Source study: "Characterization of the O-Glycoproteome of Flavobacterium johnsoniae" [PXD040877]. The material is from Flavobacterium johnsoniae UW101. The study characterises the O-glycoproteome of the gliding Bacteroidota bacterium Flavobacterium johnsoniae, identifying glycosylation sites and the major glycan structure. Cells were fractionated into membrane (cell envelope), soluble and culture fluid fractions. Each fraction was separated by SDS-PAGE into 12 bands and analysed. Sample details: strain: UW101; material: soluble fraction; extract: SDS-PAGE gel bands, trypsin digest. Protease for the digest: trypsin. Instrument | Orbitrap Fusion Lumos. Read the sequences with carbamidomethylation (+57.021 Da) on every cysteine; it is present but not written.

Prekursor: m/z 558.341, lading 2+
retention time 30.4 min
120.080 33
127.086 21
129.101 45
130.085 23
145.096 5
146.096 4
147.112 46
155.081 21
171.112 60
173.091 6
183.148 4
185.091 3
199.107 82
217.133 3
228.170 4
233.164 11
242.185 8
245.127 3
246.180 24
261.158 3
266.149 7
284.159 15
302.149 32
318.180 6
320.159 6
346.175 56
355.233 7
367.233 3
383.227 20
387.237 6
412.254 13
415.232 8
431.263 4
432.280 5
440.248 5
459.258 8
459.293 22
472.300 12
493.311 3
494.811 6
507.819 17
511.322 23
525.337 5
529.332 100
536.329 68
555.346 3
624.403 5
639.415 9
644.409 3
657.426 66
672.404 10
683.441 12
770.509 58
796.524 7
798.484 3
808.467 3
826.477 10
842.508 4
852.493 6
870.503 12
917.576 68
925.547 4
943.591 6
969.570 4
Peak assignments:
ion	m/z
y1+	147.112
y2+	246.180
y4+	432.280
y5+	529.332
y6+	657.426
y7+	770.509
y8+	917.576
y8++	459.293
y9++	494.811
b2+	199.107
b3+	346.175
b4+	459.258
b8+	870.503
b9+	969.570
y1-H2O+	129.101
y1-NH3+	130.085
y2-H2O+	228.170
y5-H2O+	511.322
y6-H2O+	639.415
b8-H2O+	852.493
a2+	171.112
a3+	318.180
a4+	431.263
a8+	842.508
internal PS	185.091
internal FI-CO	233.164
internal IK	242.185
internal FI	261.158
internal PSV-H2O	266.149
internal PSV	284.159
internal PSVV	383.227
internal KPSV	412.254
imm F	120.080
Proposed peptide: [Delta:H(2)C(2)]-TAFIKPSVVK (prob. 0.85)
Explained intensity: 74%
Bonds covered: 8 of 9
From protein: Small ribosomal subunit protein bS21 (rpsU, A5FIL0)
Protein positions: 36-45
Organism: Flavobacterium johnsoniae